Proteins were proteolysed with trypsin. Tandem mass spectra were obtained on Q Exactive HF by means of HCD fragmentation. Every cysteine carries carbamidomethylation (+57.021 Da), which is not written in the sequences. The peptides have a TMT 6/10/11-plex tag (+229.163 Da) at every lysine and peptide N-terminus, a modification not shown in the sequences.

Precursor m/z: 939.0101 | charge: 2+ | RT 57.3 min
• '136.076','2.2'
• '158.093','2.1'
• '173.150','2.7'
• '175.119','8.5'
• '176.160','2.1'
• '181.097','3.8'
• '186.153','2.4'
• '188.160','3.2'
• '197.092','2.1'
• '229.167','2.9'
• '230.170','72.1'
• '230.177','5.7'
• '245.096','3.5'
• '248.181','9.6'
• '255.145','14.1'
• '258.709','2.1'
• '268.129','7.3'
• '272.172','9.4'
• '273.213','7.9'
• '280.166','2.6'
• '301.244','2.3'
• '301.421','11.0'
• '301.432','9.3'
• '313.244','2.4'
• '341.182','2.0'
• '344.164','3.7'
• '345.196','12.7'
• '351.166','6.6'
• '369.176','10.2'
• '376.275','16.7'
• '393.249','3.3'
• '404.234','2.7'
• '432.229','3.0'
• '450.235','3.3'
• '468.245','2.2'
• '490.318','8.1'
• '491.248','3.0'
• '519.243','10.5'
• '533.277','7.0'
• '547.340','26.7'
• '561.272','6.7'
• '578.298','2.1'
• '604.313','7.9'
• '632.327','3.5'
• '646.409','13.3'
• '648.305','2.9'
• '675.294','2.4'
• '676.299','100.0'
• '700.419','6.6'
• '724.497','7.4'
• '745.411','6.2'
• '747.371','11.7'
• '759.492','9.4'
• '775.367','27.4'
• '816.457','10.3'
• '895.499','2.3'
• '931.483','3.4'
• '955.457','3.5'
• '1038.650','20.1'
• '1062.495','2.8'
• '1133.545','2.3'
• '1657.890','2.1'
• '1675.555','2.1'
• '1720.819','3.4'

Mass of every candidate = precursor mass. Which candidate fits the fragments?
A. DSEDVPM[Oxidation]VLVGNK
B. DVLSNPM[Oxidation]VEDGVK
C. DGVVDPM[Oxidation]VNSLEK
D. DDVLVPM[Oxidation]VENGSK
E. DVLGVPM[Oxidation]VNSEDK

DSEDVPM[Oxidation]VLVGNK (A).

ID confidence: 0.99
Annotated peaks: 230.170 (tag ion), 245.096 (int(PM[Oxidation])), 344.164 (int(VPM[Oxidation])), 345.196 (b1), 376.275 (y1), 404.234 (a2), 432.229 (b2), 490.318 (y2), 533.277 (a3), 547.340 (y3), 561.272 (b3), 646.409 (y4), 648.305 (a4), 676.299 (b4), 747.371 (a5), 759.492 (y5), 775.367 (b5), 955.457 (b7-CH4SO), 1038.650 (y8-CH4SO)